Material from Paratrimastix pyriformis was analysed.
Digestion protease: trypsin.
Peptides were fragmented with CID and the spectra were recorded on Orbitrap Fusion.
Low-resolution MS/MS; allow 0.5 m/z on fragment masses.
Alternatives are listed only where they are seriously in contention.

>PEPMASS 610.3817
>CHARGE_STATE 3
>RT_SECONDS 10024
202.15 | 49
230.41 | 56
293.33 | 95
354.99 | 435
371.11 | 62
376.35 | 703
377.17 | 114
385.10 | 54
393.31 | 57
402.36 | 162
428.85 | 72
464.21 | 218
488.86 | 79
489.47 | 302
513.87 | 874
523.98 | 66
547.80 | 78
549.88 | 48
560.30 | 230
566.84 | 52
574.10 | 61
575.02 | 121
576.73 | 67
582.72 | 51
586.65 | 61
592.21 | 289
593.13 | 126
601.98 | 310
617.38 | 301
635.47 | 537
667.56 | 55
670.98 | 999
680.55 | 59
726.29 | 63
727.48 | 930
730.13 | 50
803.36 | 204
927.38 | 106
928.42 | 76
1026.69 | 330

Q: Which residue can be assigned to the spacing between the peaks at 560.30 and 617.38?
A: The gap amounts to 57.08; the matching residue is glycine (G) at residue mass 57.02.

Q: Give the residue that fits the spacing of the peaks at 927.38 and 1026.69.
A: For a gap of 99.31, the match is valine (V), with residue mass 99.07.

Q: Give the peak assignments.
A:
y1 +K[+229.1629]	376.35
y2 +L	489.47
y3 +A	560.30
y4 +G	617.38
y5 +W	803.36
y5^2	402.36
b6^2	428.85
b7 +A	927.38
b7^2	464.21
b8 +V	1026.69
b8^2	513.87
b10^2 +WG	635.47
b11^2 +A	670.98
b12^2 +L	727.48
y9-H2O^2	592.21
y1 13C	377.17
b7 13C	928.42

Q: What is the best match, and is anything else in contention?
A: [+229.1629]-LTLADLAVWGALK[+229.1629], secure, 99%

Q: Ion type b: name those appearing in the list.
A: b6, b7, b8, b10, b11 and b12.